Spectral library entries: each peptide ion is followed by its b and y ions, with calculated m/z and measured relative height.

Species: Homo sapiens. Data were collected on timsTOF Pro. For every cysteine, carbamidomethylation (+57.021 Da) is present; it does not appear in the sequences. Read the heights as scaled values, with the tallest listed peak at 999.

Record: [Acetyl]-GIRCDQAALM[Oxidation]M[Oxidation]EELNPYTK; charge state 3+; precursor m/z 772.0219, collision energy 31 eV
529.255 728 b4+
644.282 662 b5+
736.344 752 y12++
772.341 999 b6+
790.331 692 b13++
835.892 427 y14++
893.405 488 y15++
1051.471 367 y17++
1084.476 415 b18++
1108.013 596 y18++

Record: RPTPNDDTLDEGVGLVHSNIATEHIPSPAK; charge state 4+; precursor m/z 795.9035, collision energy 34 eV
254.161 163 b2+
315.203 143 y3+
355.209 59 b3+
375.219 174 y7++
398.683 130 b7++
402.235 79 y4+
449.207 126 b8++
490.264 144 y9++
499.287 599 y5+
505.749 220 b9++
525.783 113 y10++
563.262 187 b10++
566.305 13 b5+
612.372 194 y6+
627.784 337 b11++
639.346 99 y12++
656.294 999 b12++
681.331 73 b6+
682.862 127 y13++
705.828 59 b13++
734.339 133 b14++
749.430 208 y7+
751.392 250 y14++
790.881 186 b15++
796.358 217 b7+
800.926 90 y15++
840.415 126 b16++
857.468 103 y16++
878.473 91 y8+
885.979 165 y17++
897.406 274 b8+
908.945 98 b17++
935.513 12 y18++
952.461 62 b18++
964.023 270 y19++
979.521 96 y9+
1009.482 85 b19++
1010.490 234 b9+
1028.545 70 y20++
1050.558 64 y10+
1066.024 100 b20++
1086.058 173 y21++
1101.543 65 b21++
1125.517 135 b10+
1142.600 156 y22++
1163.642 61 y11+
1193.124 140 y23++
1216.588 114 b23++
1254.560 121 b11+
1277.685 61 y12+
1285.118 42 b24++
1311.581 147 b12+
1364.717 60 y13+
1365.172 65 y26++
1410.650 55 b13+
1413.699 73 y27++
1467.671 40 b14+

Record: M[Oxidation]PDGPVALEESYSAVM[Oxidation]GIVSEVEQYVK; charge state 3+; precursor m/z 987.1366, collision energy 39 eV
537.303 614 y4+
666.346 786 y5+
748.887 999 y13++
909.453 246 y16++
1017.490 467 y18++
1055.471 426 b10+
1250.663 647 y11+

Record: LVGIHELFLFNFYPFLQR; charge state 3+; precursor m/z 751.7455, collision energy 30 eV
330.695 951 y5++
412.227 938 y6++
485.761 727 y7++
563.330 578 y4+
585.340 632 b10++
616.317 544 y9++
642.361 612 b11++
660.383 870 y5+
715.895 836 b12++
746.393 999 y11++
762.451 802 b7+
823.446 544 y6+
909.519 408 b8+
970.515 245 y7+
1022.603 204 b9+
1084.557 449 y8+

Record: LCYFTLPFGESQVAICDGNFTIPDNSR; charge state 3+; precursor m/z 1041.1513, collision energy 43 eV
376.194 603 y3+
437.185 919 b3+
588.274 999 y5+
685.301 248 b5+
701.358 724 y6+
798.385 208 b6+
802.405 469 y7+
1042.507 141 b8+
1228.571 154 b10+

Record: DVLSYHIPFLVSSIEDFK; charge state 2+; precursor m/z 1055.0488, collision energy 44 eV
215.103 999 b2+
294.181 369 y2+
409.208 446 y3+
538.251 540 y4+
715.341 360 b6+
825.399 407 y7+
828.425 257 b7+
924.467 99 y8+
925.478 210 b8+
1281.672 352 y11+
1284.699 244 b11+
1394.757 249 y12+

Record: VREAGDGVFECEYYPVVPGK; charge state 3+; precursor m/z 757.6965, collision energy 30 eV
298.692 379 y6++
301.187 999 y3+
380.224 328 y7++
400.255 318 y4+
456.257 206 b4+
461.755 440 y8++
466.235 418 b9++
513.278 244 b5+
596.377 312 y6+
606.292 321 y10++
610.772 466 b11++
628.305 222 b6+
670.813 318 y11++
675.293 302 b12++
685.326 340 b7+
756.825 585 b13++
759.440 238 y7+
784.395 247 b8+
838.357 215 b14++
886.883 260 b15++
922.503 299 y8+
931.463 334 b9+
936.417 382 b16++
985.951 199 b17++
1051.546 151 y9+
1060.506 302 b10+
1211.577 164 y10+
1349.579 145 b12+

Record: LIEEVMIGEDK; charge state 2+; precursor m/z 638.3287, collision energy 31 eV
227.175 363 b2+
262.140 107 y2+
356.218 350 b3+
391.182 166 y3+
448.204 427 y4+
485.261 197 b4+
561.288 335 y5+
584.329 148 b5+
692.328 999 y6+
715.370 135 b6+
791.397 623 y7+
920.439 401 y8+
1014.518 79 b9+
1049.482 465 y9+
1129.545 153 b10+
1162.566 140 y10+

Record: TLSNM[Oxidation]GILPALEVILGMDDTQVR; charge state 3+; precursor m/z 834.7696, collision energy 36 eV
517.750 999 y9++
618.321 919 y5+
733.348 494 y6+
733.355 404 b7+
846.439 838 b8+
921.409 454 y8+
1034.494 505 y9+
1101.069 374 y20++
1127.613 505 b11+

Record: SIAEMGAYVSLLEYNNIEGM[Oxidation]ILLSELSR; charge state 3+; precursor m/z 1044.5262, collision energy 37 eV
262.151 976 y2+
375.235 476 y3+
401.203 804 b4+
591.310 999 y5+
660.302 929 b7+
688.876 976 y12++
704.394 320 y6+
745.898 999 y13++
802.919 265 y14++
817.478 570 y7+
823.365 562 b8+
922.434 445 b9+
930.562 593 y8+
1005.514 913 y17++
1009.466 367 b10+
1105.572 859 y19++
1122.550 187 b11+
1134.619 531 y10+
1263.661 250 y11+

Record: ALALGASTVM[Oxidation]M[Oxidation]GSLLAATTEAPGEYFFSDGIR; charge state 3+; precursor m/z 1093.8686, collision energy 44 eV
345.224 367 y3+
426.271 679 b5+
460.251 353 y4+
497.308 673 b6+
547.283 544 y5+
584.340 666 b7+
644.304 679 y11++
679.822 693 y12++
685.388 197 b8+
694.352 374 y6+
784.456 999 b9+
841.420 802 y7+
845.391 897 y15++
1004.484 646 y8+
1078.527 482 b11+
1133.526 503 y9+
1190.548 415 y10+
1287.600 347 y11+
1448.749 353 b15+